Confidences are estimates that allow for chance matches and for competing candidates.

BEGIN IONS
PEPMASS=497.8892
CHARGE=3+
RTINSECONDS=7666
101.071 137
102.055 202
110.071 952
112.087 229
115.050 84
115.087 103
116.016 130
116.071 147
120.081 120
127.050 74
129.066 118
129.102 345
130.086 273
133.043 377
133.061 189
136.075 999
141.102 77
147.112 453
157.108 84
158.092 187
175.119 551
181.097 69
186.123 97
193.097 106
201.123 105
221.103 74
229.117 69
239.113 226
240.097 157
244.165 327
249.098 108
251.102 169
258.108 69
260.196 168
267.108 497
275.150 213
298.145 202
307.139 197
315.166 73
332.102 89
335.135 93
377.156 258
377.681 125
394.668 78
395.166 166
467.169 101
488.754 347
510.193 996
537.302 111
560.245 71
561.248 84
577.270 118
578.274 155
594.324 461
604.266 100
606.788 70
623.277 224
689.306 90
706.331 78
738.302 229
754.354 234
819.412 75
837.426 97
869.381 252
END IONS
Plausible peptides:
1. HEQDIDC[Carbamidomethyl]GGGYIK - high, 99%
PTMs: carbamidomethylation on C7
Calculated mass: 1490.6460 Da
Share of listed intensity explained: 63%
From protein: Calreticulin (bma-crt-1, A0A0J9XSV8)
Position in protein: 114-126
Assignments:
101.07,imm. Q
102.06,imm. E
110.07,imm. H
115.05,internal GG
129.10,y1-18
130.09,y1-17
133.04,imm. C(cam)
136.08,imm. Y
147.11,y1
201.12,internal DI-28
229.12,internal DI
239.11,a2
240.10,internal EQ-18
249.10,b2-18
258.11,internal EQ
260.20,y2
267.11,b2
332.10,internal C[Carbamidomethyl]GGG
335.14,internal GGGY
377.16,b3-18
377.68,y7^2+
395.17,b3
510.19,b4
537.30,y5
594.32,y6
623.28,b5
738.30,b6
754.35,y7
869.38,y8

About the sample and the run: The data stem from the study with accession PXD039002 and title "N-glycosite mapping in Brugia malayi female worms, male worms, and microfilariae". The sample derives from Brugia malayi. Conditions of this sample: material: whole worms; time: adult male; treatment: PNGase F deglycosylation in 18O water; extract: total tryptic peptides (no enrichment). The digest was prepared with trypsin. Instrument = Q Exactive.